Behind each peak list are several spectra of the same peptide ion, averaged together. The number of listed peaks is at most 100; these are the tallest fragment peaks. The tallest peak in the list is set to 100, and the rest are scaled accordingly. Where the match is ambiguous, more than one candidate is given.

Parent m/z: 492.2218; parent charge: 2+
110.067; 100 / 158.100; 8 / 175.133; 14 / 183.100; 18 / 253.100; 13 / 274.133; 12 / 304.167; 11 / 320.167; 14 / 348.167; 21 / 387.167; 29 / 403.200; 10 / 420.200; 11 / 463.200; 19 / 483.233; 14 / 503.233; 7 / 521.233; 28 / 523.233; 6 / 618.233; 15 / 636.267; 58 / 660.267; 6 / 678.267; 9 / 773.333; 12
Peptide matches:
1. Q(pyro)VHDTNMR [secure, 99%]
Modified residues: cyclisation to pyroglutamate on Q1 | Molecular formula: C39H62N14O14S | Calculated mass: 982.4291 Da
Annotation:
320.167 a3
348.167 b3
387.167 y6^2
420.200 y3
463.200 b4
483.233 p-H2O^2
503.233 y4-H2O
521.233 y4
636.267 y5
660.267 b6-H2O
678.267 b6
773.333 y6

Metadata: The sample originates from Rattus norvegicus. The fragments were produced by CID.